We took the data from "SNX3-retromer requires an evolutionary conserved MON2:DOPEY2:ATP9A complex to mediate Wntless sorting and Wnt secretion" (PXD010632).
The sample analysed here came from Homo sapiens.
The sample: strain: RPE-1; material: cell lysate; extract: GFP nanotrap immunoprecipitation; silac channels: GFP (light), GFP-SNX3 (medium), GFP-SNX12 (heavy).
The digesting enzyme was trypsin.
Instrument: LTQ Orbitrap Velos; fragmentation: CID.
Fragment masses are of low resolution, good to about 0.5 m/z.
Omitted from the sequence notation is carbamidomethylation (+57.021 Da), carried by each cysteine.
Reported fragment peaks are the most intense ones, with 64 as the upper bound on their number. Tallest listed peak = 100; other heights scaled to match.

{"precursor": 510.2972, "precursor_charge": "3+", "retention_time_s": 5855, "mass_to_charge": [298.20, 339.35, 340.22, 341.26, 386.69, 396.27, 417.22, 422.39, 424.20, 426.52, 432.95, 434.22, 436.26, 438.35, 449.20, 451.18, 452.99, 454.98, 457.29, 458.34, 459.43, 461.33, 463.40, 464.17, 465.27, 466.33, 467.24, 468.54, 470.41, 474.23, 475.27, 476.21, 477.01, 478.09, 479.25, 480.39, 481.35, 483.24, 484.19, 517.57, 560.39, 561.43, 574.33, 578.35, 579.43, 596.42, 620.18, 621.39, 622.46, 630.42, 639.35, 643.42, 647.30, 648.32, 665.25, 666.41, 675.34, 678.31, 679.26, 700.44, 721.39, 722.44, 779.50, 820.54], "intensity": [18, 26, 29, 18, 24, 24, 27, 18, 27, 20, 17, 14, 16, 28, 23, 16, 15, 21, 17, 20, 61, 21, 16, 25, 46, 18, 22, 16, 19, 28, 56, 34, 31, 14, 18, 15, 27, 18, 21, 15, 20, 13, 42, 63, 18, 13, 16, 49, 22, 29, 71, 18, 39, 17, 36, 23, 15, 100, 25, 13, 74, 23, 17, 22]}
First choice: HTIIISWGGVNVPK[Label:13C(6)15N(2)] (confidence 99%)
Elemental formula: C65[13C]6H113N17[15N]2O18
Mass error: +2.9 ppm
Explained intensity: 30%
Backbone bonds with an ion: 6 of 13
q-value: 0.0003
Protein match: Filamin-C (FLNC, Q14315)
Position in protein: 738-751
Residues the ladder does not order: H1-I5, V10-V12, P13-K14
Ion assignments: y7 678.31 | b12^2+ 639.35 | b5 578.35 | y6 621.39 | y4 or b4 465.27 | b6 665.25 | y7 13C 679.26 | y6 13C 622.46 | b8^2+ 454.98 | b7^2+ 426.52 | b9^2+ 483.24 | b5 13C 579.43 | y8^2+ 432.95